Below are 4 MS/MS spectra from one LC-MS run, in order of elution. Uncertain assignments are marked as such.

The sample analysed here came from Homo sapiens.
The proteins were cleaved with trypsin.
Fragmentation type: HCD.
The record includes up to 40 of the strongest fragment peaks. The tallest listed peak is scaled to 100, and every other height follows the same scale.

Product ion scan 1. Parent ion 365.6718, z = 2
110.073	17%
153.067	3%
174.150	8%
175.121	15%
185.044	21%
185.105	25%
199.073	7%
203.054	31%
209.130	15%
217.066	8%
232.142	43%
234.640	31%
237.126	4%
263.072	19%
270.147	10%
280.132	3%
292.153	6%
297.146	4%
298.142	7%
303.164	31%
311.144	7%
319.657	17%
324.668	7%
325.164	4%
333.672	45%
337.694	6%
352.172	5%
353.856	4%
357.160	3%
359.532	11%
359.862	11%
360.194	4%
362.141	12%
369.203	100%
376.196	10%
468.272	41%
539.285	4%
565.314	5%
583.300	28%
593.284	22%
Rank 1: M[Oxidation]DVHGR (almost certain)
Calculated mass: 729.3228 Da | Neutral mass: 729.329 Da
Assigned peaks:
369.203,y3
333.672,prec-CH4SO++
232.142,y2
468.272,y4
234.640,y4++
583.300,y5
263.072,b2
110.073,imm(H)
175.121,y1
362.141,b3
199.073,b2-CH4SO
298.142,b3-CH4SO
292.153,y5++
352.172,y3-NH3
357.160,prec-NH3++

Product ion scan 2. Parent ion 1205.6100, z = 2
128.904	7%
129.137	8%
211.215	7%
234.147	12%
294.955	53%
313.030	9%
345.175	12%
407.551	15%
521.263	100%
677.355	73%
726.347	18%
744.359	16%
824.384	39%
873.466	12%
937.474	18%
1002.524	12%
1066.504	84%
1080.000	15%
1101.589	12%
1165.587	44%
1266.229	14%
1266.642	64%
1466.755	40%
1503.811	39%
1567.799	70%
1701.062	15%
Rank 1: SVLGSENGVTSLTVELM[Oxidation]GVGTESK (highly likely)
Calculated mass: 2409.1945 Da | Neutral mass: 2409.205 Da
Assigned peaks:
521.263,y5
677.355,y7
1567.799,y15
1266.642,y12
1165.587,y11
1466.755,y14
1503.811,y15-CH4SO
824.384,y8
726.347,b8-H2O
937.474,y9
744.359,b8
234.147,y2
1002.524,y10-CH4SO
345.175,y3-H2O
1101.589,y11-CH4SO

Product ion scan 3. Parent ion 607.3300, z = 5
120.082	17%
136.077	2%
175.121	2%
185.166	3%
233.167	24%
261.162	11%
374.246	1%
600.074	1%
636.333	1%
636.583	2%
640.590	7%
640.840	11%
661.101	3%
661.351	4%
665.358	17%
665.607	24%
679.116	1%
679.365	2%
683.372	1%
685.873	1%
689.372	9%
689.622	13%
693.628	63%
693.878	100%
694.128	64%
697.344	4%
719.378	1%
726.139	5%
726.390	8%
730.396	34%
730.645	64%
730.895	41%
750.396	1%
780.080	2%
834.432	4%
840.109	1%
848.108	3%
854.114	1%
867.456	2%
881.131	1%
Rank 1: LFLVYAK[Acetyl]QWWREYLQIRPSHNSR (about even) or [Acetyl]-LFLVYAKQWWREYLQIRPSHNSR (about even)
The peaks do not settle the modification site.
Neutral mass: 3031.614 Da
Assigned peaks, taking the likeliest candidate:
233.167,a2
120.082,imm(F)
261.162,b2
689.372,b10++
697.344,y6
136.077,imm(Y)
175.121,y1
685.873,y11++
750.396,y12++
719.378,y16+++
374.246,b3
854.114,y19+++

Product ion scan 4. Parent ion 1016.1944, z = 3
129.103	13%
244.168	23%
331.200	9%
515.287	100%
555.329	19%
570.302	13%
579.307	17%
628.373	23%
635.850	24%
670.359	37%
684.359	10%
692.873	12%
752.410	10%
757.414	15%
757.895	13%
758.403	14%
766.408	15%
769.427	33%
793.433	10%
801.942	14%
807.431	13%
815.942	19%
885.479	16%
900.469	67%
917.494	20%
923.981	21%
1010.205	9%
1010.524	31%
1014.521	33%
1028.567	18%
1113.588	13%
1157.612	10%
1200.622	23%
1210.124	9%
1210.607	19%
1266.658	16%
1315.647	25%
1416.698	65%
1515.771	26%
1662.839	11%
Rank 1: RGIIDDVMKELNFVTDSVEQELPSSPK (almost certain)
Calculated mass: 3045.5329 Da | Neutral mass: 3045.561 Da
Assigned peaks:
515.287,y5
900.469,b8
1416.698,y13
670.359,b6
769.427,b7
1014.521,y9
1010.524,prec-NH3+++
1515.771,y14
1315.647,y12
635.850,b11++
1200.622,y11
244.168,y2
628.373,y6
923.981,b16++
555.329,b5
815.942,b14++
1028.567,b9
579.307,b10++
1266.658,b22++
885.479,y8
757.414,y7
766.408,b13++
758.403,b13-NH3++ iso1
807.431,b14-NH3++
570.302,b10-H2O++
1113.588,y10
757.895,b13-NH3++
129.103,y1-H2O
692.873,b12++
1662.839,y15
1157.612,b10
684.359,b12-NH3++
331.200,y3